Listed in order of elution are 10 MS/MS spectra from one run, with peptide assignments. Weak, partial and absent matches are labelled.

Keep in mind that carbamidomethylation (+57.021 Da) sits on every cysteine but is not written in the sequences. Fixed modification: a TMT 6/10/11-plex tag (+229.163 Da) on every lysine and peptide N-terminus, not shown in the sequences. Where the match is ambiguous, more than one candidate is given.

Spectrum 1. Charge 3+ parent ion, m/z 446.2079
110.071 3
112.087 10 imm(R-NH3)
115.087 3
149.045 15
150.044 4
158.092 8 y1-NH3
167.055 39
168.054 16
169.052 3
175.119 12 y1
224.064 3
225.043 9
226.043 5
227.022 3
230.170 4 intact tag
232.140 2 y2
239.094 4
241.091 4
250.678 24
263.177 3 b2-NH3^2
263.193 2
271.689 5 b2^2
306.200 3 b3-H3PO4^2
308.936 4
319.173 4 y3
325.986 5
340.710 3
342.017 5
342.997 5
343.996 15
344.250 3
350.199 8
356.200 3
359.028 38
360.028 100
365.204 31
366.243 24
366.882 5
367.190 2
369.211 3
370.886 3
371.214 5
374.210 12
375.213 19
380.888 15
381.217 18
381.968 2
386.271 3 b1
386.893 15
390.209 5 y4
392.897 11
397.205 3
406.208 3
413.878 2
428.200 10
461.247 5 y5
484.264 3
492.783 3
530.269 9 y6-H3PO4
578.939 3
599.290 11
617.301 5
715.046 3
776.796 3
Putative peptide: RRS[Phospho]S[Phospho]AASGR
Confidence: probable, 90%
PTMs: phosphorylation on S3 and phosphorylation on S4
Chemical formula: C43[13C]4H88N19[15N]O21P2
Error: +0.4 ppm
Explained intensity: 12%

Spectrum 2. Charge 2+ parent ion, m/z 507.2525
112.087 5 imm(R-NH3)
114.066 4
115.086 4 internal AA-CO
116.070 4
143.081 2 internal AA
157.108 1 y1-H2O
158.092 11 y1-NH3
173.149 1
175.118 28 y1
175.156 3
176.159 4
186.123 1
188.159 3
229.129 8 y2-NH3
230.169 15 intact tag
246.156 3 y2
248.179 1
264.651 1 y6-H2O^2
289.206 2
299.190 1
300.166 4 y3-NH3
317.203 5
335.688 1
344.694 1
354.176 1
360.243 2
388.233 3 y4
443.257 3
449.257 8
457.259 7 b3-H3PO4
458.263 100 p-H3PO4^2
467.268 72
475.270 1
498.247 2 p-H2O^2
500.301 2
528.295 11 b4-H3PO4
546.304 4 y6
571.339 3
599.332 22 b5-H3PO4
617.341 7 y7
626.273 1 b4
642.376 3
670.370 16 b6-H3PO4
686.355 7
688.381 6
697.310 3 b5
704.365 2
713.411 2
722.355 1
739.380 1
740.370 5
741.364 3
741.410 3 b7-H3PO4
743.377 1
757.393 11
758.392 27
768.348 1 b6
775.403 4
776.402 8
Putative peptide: S[Phospho]ASAAAAR
Confidence: confident, 99%
PTMs: phosphorylation on S1
Chemical formula: C35[13C]4H70N12[15N]O16P
Error: -0.1 ppm
Explained intensity: 56%

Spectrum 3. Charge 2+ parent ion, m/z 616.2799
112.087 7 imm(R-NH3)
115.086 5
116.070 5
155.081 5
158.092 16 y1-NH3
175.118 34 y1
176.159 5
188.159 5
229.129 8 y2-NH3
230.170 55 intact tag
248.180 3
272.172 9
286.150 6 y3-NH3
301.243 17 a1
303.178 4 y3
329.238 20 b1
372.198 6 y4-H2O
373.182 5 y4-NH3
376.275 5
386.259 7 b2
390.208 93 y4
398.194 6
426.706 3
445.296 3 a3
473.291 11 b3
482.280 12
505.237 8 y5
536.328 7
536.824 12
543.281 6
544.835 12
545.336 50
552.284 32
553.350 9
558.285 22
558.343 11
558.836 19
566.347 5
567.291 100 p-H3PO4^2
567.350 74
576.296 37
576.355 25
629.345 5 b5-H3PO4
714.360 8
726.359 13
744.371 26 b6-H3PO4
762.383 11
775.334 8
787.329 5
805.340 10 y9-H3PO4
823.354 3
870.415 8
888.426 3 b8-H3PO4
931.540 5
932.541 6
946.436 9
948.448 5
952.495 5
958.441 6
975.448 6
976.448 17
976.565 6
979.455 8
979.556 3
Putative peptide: VGSS[Phospho]SDSGAR
Confidence: possible, 60%
Next best: VGSSS[Phospho]DSGAR - possible, 40%

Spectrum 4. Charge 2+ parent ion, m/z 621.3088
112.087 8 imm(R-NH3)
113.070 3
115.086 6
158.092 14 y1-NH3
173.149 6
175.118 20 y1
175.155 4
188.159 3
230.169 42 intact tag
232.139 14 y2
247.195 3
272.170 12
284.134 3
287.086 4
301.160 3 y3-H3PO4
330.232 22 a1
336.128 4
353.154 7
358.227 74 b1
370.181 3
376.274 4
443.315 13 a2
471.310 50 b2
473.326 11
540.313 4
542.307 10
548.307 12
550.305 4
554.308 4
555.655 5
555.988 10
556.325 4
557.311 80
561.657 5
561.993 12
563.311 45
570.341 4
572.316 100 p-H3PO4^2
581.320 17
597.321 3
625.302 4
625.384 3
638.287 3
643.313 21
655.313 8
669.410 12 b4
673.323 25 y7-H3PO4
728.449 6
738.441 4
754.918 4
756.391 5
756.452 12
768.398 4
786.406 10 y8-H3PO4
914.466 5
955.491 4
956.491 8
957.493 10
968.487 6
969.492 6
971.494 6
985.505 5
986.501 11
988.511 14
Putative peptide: QLPTSSS[Phospho]GR
Confidence: likely, 80%
Next best: QLPTSS[Phospho]SGR - unlikely, 15%

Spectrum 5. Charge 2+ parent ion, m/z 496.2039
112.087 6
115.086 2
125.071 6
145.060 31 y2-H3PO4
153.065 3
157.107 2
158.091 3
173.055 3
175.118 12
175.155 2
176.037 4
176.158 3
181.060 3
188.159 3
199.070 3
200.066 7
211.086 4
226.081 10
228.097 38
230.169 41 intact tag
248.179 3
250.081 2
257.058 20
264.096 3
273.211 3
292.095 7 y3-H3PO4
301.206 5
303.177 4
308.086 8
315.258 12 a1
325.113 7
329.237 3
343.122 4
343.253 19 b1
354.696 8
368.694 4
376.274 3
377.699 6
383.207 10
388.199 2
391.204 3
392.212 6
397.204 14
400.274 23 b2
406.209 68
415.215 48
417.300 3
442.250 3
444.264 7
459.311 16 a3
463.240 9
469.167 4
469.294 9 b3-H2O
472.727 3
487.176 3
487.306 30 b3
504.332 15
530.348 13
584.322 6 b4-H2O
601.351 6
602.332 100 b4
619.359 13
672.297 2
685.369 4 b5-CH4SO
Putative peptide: LGSDM[Oxidation]S[Phospho]G
Confidence: confident, 99%
PTMs: oxidation on M5 and phosphorylation on S6
Chemical formula: C33[13C]4H64N8[15N]O18PS
Error: +0.0 ppm
Explained intensity: 41%

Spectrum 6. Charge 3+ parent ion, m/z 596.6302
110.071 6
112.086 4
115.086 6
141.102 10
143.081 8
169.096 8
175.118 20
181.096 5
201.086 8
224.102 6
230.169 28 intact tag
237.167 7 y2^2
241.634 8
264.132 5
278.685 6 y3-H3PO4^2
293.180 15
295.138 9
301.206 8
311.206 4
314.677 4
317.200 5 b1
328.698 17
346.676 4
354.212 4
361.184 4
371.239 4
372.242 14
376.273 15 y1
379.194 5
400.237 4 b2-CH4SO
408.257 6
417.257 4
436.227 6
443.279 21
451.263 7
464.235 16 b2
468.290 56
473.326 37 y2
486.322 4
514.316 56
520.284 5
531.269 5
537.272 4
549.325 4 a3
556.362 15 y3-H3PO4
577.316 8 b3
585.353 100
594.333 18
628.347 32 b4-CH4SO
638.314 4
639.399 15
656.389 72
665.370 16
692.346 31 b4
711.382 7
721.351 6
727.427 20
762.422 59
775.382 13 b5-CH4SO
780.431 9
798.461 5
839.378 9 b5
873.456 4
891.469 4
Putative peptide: SM[Oxidation]LDM[Oxidation]PPTT[Phospho]PK
Confidence: confident, 98%
PTMs: oxidation on M2, oxidation on M5 and phosphorylation on T9
Chemical formula: C68[13C]8H129N14[15N]2O26PS2
Error: +2.0 ppm
Explained intensity: 25%

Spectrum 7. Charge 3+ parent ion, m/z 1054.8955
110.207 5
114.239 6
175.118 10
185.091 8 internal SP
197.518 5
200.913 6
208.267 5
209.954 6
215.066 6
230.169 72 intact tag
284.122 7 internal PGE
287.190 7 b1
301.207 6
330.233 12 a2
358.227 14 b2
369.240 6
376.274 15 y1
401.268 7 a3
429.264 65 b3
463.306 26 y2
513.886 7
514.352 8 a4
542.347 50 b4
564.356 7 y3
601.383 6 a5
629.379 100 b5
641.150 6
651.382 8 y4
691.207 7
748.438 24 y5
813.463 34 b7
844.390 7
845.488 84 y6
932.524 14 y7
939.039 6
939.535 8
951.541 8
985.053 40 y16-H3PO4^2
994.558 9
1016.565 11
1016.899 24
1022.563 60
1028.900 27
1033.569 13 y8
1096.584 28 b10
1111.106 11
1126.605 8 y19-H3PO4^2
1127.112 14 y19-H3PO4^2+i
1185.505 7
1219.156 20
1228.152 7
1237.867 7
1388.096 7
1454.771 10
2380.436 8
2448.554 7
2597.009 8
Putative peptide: GAALSPSPGEPGLGS[Phospho]GKQTSPPSTSK
Confidence: confident, 98%
PTMs: phosphorylation on S15
Chemical formula: C125[13C]12H228N32[15N]3O47P
Error: +2.2 ppm
Explained intensity: 67%

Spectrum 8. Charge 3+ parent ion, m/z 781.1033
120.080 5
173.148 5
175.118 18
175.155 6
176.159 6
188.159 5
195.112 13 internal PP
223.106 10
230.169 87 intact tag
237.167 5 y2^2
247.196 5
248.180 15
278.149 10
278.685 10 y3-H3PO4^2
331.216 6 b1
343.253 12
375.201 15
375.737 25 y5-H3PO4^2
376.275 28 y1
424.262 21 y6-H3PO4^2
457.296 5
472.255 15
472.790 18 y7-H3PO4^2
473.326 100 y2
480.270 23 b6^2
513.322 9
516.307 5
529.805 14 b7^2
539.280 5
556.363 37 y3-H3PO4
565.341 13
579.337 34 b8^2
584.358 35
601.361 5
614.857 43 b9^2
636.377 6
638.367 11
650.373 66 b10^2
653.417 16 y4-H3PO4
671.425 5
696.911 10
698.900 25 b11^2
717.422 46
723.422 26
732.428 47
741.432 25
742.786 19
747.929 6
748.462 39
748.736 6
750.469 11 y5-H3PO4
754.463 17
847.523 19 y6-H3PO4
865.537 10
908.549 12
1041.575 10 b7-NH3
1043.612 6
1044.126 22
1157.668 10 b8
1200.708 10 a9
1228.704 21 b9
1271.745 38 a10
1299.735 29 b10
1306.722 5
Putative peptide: TETRLEVVAAPPPPT[Phospho]PK
Confidence: confident, 99%
PTMs: phosphorylation on T15
Chemical formula: C97[13C]8H176N23[15N]2O32P
Error: +0.9 ppm
Explained intensity: 58%

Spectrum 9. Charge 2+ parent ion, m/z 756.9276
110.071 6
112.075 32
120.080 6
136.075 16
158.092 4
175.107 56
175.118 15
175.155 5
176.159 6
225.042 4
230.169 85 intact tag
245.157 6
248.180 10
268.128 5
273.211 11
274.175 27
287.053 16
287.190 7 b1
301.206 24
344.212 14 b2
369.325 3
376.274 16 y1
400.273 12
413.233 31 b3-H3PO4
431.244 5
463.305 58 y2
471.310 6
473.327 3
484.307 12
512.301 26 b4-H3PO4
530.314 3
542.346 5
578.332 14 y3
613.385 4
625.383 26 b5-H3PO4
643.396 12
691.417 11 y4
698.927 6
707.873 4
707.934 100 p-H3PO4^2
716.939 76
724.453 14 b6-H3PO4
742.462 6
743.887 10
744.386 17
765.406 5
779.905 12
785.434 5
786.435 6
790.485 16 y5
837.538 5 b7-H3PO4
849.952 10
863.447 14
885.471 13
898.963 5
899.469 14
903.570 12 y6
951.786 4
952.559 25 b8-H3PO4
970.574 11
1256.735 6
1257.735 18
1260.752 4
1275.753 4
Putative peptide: GGS[Phospho]VIVIDSK
Confidence: confident, 99%
PTMs: phosphorylation on S3
Chemical formula: C58[13C]8H116N13[15N]2O22P
Error: +2.7 ppm
Explained intensity: 45%

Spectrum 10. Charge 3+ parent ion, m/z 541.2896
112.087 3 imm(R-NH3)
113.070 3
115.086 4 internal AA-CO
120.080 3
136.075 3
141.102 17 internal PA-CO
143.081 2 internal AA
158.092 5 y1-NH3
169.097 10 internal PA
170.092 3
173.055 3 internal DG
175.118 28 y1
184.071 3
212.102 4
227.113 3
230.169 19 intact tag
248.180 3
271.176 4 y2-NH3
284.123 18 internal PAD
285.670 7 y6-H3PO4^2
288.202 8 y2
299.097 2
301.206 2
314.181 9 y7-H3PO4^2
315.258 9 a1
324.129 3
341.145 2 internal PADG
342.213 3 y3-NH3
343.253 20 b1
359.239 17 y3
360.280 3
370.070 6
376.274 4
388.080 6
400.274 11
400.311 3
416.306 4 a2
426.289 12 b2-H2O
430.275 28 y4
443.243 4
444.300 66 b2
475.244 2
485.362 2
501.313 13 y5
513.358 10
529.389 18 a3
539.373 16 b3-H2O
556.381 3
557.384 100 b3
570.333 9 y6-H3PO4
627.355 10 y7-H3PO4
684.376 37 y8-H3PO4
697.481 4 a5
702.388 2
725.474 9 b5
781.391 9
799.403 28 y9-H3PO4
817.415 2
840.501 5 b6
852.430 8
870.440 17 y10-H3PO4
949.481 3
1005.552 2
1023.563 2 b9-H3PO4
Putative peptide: LTLPADGGS[Phospho]AAALR
Confidence: confident, 99%
PTMs: phosphorylation on S9
Chemical formula: C64[13C]4H118N18[15N]O24P
Error: +1.9 ppm
Explained intensity: 83%

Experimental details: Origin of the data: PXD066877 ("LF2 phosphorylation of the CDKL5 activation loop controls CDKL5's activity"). This one is from Chlamydomonas reinhardtii. Recorded for this sample: method: TMT 6-plex, Q Exactive Plus. Peptides were generated by digestion with trypsin. These are HCD spectra.